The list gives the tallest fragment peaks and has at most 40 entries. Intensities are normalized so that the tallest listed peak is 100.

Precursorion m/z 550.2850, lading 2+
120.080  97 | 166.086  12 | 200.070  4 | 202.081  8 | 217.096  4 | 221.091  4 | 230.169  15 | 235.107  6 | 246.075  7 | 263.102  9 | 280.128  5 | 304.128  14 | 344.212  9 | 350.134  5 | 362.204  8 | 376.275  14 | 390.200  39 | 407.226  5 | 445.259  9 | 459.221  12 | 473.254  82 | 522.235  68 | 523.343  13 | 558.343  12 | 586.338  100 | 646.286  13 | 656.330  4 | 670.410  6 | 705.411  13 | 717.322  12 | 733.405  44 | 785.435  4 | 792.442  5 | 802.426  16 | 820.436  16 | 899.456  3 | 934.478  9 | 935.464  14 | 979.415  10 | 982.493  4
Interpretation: (tmt)-NELFSNF (confidence 0.99)
Modified residues: a TMT 6/10/11-plex tag on the N-terminus
Precursor mass error: +0.5 ppm
Explained intensity: 70%
Bond coverage: 6 of 6
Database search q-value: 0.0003
Species: Felis catus
Order not fixed by the main ion series: none
Peak annotations:
586.338,b3
120.080,F immonium
473.254,b2
733.405,b4
390.200,internal ELF
802.426,b5-H2O
820.436,b5
230.169,cleaved tag
705.411,a4
166.086,y1
558.343,a3
934.478,b6
344.212,b1
263.102,y2-NH3
445.259,a2
202.081,internal SN
235.107,internal FS
280.128,y2
792.442,a5
350.134,y3-NH3
217.096,internal FS-H2O

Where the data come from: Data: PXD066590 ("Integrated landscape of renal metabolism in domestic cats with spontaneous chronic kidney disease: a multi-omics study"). Sampled organism(s): Felis catus. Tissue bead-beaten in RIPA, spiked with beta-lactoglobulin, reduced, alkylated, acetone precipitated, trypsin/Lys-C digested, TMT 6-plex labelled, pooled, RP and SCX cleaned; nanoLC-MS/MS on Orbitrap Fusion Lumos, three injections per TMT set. The sample: material: kidney cortex. Proteolysis was carried out with trypsin. For these measurements the instrument was Orbitrap Fusion Lumos.